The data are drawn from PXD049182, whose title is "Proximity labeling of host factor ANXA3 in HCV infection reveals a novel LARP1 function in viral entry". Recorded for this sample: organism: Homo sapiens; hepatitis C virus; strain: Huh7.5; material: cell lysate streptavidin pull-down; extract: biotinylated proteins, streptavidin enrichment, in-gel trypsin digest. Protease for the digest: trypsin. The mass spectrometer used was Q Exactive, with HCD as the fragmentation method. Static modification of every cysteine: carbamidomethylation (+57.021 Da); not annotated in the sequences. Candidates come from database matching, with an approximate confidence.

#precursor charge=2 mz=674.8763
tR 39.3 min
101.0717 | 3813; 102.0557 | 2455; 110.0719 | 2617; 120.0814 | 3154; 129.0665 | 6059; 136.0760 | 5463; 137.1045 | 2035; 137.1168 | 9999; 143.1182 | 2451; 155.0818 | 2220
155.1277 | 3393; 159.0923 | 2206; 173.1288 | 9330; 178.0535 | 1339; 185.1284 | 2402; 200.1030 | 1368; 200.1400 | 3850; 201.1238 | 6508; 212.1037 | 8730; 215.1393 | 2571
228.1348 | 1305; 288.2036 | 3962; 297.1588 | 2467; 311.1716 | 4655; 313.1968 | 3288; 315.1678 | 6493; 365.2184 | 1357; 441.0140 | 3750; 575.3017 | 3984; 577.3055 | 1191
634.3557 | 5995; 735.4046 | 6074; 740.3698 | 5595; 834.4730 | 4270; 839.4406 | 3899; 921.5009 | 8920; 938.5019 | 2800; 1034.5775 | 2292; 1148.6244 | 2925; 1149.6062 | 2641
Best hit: TVNLSVTPSPAPR(+10)
Reliability: 0.99
Modified residues: a heavy SILAC label on R13
Molecular formula: C52[13C]6H99N13[15N]4O19
Calculated mass: 1347.7386 Da
Error: -0.4 ppm
Cleavages seen: 7 of 12
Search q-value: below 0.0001
Source protein: Phosphatase and actin regulator 4 (PHACTR4, Q8IZ21)
Protein positions: 220-232
Measured neutral mass: 1347.738 Da
Order taken from the database: T1-V2, P8-P12
Fragment matches:
173.1288,a2+
921.5009,y9+
201.1238,b2+
315.1678,b3+
735.4046,y7+
634.3557,y6+
834.4730,y8+
1148.6244,y11+
297.1588,b3-H2O+
185.1284,y1+
1034.5775,y10+